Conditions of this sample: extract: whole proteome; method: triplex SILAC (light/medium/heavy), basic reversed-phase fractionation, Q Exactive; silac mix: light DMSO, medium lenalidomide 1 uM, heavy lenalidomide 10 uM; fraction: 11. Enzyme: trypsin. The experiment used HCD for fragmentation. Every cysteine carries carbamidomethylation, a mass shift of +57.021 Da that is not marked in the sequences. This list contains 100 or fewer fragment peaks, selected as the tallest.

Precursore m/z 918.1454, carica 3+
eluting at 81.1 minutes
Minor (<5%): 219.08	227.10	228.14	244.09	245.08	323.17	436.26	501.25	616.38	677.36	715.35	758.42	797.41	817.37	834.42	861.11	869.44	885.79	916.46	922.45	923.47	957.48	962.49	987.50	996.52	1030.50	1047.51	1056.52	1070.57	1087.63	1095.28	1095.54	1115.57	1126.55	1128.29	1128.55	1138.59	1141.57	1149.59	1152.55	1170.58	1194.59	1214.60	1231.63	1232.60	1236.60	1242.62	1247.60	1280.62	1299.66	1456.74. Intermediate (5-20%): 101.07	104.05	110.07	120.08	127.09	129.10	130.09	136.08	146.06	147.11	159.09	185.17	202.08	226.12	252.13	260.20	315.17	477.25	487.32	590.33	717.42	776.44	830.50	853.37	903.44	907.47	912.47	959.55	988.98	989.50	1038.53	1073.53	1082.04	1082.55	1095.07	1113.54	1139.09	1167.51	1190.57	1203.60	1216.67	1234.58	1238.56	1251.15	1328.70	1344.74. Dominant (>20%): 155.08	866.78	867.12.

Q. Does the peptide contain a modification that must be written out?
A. No modifications to list.

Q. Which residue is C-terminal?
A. Lysine, i.e. K.

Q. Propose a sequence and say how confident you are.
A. PGPPQLSVMNQMQQEKELTENILK
Probability: 99%

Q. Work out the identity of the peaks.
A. y22+++ 13C 867.12, y22+++ 866.78, b2 155.08, y21++ 1251.15, y18++ 13C 1082.55, y1-H2O 129.10, y2 260.20, y1 147.11, b6 590.33, y19++ 13C 1139.09, a2 127.09, y18++ 1082.04, y8 959.55, imm M 104.05, b5 477.25, imm Q 101.07, b21++ 1190.57, y16++ 988.98, b3 252.13, y1-NH3 130.09, precursor-NH3+++ 912.47, b8 776.44, y17++ 1038.53, y18-NH3++ 1073.53, y11 1344.74, y4 487.32, y7 830.50, b9 907.47, y10 1216.67, y6 717.42, y5 616.38, b11 1149.59, y19++ 1138.59, b8-H2O 758.42, y9 1087.63, PPQ internal 323.17, y15++ 923.47, y21-NH3++ 1242.62, PPQL internal 436.26, y23+++ 885.79, b7 677.36, b12 1280.62, y22++ 1299.66